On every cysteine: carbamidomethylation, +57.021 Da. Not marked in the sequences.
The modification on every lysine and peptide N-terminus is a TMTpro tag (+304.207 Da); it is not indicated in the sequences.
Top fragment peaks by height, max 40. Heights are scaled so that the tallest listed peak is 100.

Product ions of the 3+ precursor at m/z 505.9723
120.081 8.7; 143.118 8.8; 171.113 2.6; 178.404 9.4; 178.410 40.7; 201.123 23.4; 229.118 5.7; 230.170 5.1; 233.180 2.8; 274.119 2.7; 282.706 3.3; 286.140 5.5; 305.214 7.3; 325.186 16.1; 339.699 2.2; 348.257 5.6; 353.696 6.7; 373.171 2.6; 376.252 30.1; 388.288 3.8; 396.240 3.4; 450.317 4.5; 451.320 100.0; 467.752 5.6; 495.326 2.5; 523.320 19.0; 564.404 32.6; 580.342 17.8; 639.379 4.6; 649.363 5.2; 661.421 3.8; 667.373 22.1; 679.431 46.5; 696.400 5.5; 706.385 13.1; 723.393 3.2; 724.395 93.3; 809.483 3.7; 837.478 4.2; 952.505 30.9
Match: AFGSGIDIK (prob. 99%)
Chemical formula: C57[13C]14H116N12[15N]4O19
Calculated mass: 1514.8954 Da
Bonds covered: 8 of 8
Organism: Homo sapiens
Precursor neutral mass: 1514.895 Da
Annotation:
120.081 8.7 = immonium F; 143.118 8.8 = internal-GI-CO; 171.113 2.6 = internal-GI; 178.404 9.4 = ?; 178.410 40.7 = ?; 201.123 23.4 = internal-ID-CO; 229.118 5.7 = internal-ID; 230.170 5.1 = ?; 233.180 2.8 = ?; 274.119 2.7 = ?; 282.706 3.3 = y(2)++; 286.140 5.5 = internal-GID; 305.214 7.3 = cleaved tag; 325.186 16.1 = ?; 339.699 2.2 = ?; 348.257 5.6 = a(1)+; 353.696 6.7 = ?; 373.171 2.6 = internal-SGID; 376.252 30.1 = b(1)+; 388.288 3.8 = ?; 396.240 3.4 = ?; 450.317 4.5 = ?; 451.320 100.0 = y(1)+; 467.752 5.6 = ?; 495.326 2.5 = a(2)+; 523.320 19.0 = b(2)+; 564.404 32.6 = y(2)+; 580.342 17.8 = b(3)+; 639.379 4.6 = a(4)+; 649.363 5.2 = b(4)-H2O+; 661.421 3.8 = y(3)-H2O+; 667.373 22.1 = b(4)+; 679.431 46.5 = y(3)+; 696.400 5.5 = a(5)+; 706.385 13.1 = b(5)-H2O+; 723.393 3.2 = ?; 724.395 93.3 = b(5)+; 809.483 3.7 = a(6)+; 837.478 4.2 = b(6)+; 952.505 30.9 = b(7)+

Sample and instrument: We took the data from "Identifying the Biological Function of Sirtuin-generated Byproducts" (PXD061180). Species: Homo sapiens. Conditions of this sample: strain: HCT116; material: cell lysate; extract: soluble fraction after 48-58 °C heat gradient; multiplexed treatments: water control, O-acetyl-ADP-ribose, ADP-ribose, nicotinamide, NAD, AMP (1 mM each). Proteolysis was carried out with trypsin. MS2 spectra: HCD, acquired on Orbitrap Fusion Lumos.